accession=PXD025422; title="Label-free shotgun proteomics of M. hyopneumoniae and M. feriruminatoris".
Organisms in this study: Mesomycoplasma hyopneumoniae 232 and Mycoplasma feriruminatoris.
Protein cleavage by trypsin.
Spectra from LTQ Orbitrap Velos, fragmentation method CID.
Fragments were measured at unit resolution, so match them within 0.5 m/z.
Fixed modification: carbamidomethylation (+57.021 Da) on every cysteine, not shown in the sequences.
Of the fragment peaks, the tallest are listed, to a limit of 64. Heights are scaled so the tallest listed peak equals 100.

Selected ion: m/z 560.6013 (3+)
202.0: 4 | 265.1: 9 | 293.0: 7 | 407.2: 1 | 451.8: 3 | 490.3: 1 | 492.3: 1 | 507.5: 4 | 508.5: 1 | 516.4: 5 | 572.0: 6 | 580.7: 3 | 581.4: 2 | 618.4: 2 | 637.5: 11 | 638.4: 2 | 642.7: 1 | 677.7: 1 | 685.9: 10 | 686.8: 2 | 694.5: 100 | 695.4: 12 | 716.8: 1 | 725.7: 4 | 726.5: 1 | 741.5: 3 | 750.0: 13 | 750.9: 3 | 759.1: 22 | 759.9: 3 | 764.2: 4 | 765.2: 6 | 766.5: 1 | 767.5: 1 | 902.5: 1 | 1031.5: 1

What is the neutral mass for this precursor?
1678.782 Da, the result of (m/z minus 1.00728) times 3.

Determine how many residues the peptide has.
13 residues in total.

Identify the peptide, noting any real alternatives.
- YENLEEHFQEITK (99%)

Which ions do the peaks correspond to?
a2 (265.1) | b2 (293.0) | y7++ (451.8) | y8-H2O++ (507.5) | y8++ (516.4) | y9-H2O++ (572.0) | y9++ (580.7) | y10++ (637.5) | y11++ (694.5) | y12-H2O++ (750.0) | y12++ (759.1) | y6 (765.2) | y7 (902.5) | y8 (1031.5)

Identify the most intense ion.
The peak at m/z 694.5 is y11++: the last 11 residues (NLEEHFQEITK), charge 2+.